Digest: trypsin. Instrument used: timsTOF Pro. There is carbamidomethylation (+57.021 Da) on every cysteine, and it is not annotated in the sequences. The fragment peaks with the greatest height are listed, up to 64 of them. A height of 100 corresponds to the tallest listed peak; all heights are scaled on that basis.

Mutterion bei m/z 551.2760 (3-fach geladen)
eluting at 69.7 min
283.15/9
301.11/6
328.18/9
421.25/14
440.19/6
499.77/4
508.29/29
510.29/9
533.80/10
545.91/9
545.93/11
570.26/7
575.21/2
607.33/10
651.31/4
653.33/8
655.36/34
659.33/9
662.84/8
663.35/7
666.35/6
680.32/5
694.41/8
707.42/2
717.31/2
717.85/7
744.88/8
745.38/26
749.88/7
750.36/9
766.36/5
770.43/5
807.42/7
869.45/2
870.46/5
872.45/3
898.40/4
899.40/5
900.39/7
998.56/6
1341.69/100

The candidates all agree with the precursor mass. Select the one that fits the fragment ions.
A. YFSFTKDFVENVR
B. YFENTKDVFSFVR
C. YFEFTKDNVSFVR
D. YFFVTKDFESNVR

Option B, YFENTKDVFSFVR. Matched b and y fragment ions: 2 for A, 8 for B, 4 for C and 2 for D.

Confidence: 99%
Peak identities:
y4: 508.29
y5: 655.36
y5 2+: 328.18
y7: 869.45
y11: 1341.69
y12 2+: 744.88
b3: 440.19
b7: 898.40
y11-NH3 2+: 662.84
a2: 283.15